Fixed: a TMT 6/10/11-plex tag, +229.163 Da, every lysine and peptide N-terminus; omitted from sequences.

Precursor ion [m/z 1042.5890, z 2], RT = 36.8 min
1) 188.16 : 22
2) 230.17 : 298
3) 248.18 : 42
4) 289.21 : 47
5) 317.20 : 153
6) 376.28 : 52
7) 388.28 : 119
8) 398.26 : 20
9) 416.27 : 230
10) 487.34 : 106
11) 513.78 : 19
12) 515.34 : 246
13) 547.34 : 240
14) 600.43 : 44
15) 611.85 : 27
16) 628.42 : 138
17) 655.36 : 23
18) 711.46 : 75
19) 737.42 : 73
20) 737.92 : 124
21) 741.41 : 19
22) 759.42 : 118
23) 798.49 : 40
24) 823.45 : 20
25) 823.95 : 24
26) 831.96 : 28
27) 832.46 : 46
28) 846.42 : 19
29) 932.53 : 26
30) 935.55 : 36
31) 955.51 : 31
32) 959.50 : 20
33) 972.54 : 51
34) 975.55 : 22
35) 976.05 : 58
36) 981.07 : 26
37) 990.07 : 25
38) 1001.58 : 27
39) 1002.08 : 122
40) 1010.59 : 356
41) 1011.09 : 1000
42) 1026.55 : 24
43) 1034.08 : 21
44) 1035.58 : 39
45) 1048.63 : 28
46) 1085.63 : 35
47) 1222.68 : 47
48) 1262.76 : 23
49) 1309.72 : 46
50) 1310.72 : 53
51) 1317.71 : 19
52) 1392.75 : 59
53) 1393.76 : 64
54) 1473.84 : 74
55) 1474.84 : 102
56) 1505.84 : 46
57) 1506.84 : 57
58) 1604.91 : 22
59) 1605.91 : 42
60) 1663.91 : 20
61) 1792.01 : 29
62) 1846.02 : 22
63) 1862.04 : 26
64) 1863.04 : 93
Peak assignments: 376.28 y1; 547.34 y3; 759.42 y5; 972.54 y7; 1085.63 y8; 1222.68 y9; 611.85 y9(2+); 1309.72 y10; 655.36 y10(2+); 317.20 b1; 416.27 b2; 515.34 b3; 628.42 b4; 741.41 y5-18; 955.51 y7-17; 1392.75 y11-64; 1505.84 y12-64; 1604.91 y13-64; 398.26 b2-18; 711.46 b5-64; 798.49 b6-64; 935.55 b7-64; 1048.63 b8-64; 1473.84 b12-64; 289.21 a1; 388.28 a2; 487.34 a3; 600.43 a4; 1010.59 precursor-64(2+); 230.17 cleaved tag; 1310.72 y10 13C; 1393.76 y11-64 13C; 1474.84 b12-64 13C; 1506.84 y12-64 13C
Match: SVVLM(ox)SHLGRPDGNK (prob. 0.99)
Modifications: oxidation on M5; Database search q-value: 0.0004; Source protein: Phosphoglycerate kinase (Pgk, Q01604); Protein positions: 56-70; Taxon: Drosophila melanogaster; Order taken from the database: G9-R10, P11-D12, G13-N14

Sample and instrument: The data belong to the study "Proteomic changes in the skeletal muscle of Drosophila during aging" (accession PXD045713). The sample derives from Drosophila melanogaster. Digestion was done with trypsin. How were the spectra acquired? On Orbitrap Fusion, using HCD.